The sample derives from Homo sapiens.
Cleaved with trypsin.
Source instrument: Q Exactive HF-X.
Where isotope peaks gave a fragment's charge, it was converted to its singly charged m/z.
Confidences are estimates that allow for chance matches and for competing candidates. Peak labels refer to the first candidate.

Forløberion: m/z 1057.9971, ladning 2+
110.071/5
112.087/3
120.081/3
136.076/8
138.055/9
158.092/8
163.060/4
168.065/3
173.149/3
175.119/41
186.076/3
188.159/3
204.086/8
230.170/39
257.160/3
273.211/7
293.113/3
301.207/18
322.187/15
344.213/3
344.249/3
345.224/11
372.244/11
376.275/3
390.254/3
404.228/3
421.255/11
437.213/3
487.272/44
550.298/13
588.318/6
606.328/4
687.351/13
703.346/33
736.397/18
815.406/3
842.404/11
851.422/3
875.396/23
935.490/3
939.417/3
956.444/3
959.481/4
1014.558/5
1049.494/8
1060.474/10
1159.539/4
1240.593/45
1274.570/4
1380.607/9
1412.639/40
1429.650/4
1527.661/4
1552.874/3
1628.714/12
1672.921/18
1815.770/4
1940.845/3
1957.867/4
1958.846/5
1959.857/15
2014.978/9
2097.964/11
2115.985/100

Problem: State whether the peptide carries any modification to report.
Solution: Yes, modified as follows: a TMT 6/10/11-plex tag on the N-terminus.

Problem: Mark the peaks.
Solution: 175.12 -> y1, 421.26 -> y3, 550.30 -> y4, 842.40 -> y6, 956.44 -> y7, 1240.59 -> y10, 1412.64 -> y12, 1527.66 -> y13, 1628.71 -> y14, 301.21 -> b1, 372.24 -> b2, 487.27 -> b3, 588.32 -> b4, 703.35 -> b5, 875.40 -> b7, 1060.47 -> b9, 1159.54 -> b10, 158.09 -> y1-NH3, 257.16 -> y2-NH3, 404.23 -> y3-NH3, 939.42 -> y7-NH3, 273.21 -> a1, 344.25 -> a2, 293.11 -> YE internal, 112.09 -> immonium R-NH3, 120.08 -> immonium F, 136.08 -> immonium Y, 230.17 -> tag ion

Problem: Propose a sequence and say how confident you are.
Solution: [TMT6plex]-AADTDGDGQVNYEEFVR (99%)

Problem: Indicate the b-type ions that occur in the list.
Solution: b1, b2, b3, b4, b5, b7, b9 and b10.

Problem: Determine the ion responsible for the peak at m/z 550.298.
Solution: m/z: 550.298 | Ion: y4 | Description: the last 4 residues (EFVR), charge 1+

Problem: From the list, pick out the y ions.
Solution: y1, y3, y4, y6, y7, y10, y12, y13 and y14.